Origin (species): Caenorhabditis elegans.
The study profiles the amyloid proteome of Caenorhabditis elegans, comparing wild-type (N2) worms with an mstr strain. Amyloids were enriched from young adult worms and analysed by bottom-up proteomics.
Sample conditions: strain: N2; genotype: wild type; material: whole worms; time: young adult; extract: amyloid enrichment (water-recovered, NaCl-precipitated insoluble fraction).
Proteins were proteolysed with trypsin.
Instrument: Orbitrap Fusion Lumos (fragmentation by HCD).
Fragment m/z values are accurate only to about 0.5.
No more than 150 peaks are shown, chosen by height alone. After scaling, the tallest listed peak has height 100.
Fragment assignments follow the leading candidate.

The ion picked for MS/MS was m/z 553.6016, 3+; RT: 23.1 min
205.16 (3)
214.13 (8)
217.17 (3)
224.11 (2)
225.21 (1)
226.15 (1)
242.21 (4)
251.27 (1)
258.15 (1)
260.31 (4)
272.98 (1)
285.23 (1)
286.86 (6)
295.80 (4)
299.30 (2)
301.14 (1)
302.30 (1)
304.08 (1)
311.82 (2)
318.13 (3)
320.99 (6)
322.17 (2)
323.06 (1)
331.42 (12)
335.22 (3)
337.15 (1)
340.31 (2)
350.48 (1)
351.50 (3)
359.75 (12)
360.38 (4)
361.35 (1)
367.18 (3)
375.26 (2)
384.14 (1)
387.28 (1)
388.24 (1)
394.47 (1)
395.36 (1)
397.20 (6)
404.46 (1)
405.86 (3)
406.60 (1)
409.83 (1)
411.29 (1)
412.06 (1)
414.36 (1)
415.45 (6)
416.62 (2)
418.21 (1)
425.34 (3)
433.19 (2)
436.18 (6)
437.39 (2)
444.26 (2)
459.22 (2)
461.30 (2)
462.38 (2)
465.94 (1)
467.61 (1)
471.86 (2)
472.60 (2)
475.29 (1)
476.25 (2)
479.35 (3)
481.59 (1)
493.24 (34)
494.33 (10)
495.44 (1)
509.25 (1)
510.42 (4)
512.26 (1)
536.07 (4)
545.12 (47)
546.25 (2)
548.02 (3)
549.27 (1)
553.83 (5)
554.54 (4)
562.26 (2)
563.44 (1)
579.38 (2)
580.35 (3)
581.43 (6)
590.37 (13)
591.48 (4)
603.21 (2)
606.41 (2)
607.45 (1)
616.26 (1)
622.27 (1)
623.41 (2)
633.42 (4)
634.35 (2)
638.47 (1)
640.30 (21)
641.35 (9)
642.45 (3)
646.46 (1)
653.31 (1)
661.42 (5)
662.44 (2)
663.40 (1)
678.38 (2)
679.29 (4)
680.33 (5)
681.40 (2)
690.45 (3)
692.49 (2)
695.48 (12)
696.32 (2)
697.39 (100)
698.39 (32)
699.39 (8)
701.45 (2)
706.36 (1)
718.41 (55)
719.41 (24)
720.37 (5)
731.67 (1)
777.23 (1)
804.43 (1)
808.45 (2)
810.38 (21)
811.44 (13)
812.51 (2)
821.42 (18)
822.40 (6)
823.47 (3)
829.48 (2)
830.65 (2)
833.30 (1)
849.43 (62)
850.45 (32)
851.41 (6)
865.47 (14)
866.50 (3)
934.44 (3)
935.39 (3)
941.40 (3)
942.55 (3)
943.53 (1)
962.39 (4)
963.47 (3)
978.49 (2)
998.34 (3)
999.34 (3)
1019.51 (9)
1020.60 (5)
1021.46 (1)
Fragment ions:
697.39,y6+
849.43,b8+
718.41,b7+
493.24,y4+
698.39,y6+ isotope
850.45,b8+ isotope
719.41,b7+ isotope
640.30,y5+
810.38,y7+
821.42,a8+
811.44,y7+ isotope
590.37,b5+
331.42,b6++
359.75,b7++
494.33,y4+ isotope
641.35,y5+ isotope
1019.51,b10+
436.18,y3+
661.42,b6+
1020.60,b10+ isotope
680.33,y6-NH3+
591.48,b5+ isotope
679.29,y6-H2O+
941.40,y8+
335.22,y2+
662.44,b6+ isotope
678.38,y13++
444.26,b4-H2O+
375.26,b3+
681.40,y6-NH3+ isotope
Candidate: RFASQAGMIGFGTC(cam)R
Assignment confidence: 0.99
PTMs: carbamidomethylation on C14 | Formula: C70H111N23O20S2 | Mass error: +0.8 ppm | Bonds covered: 11 of 14 | Species: Caenorhabditis elegans | Precursor neutral mass: 1657.783 Da | Termini: one end was not made by the enzyme | Residues the ladder does not order: R1-F2, S4-Q5, C14-R15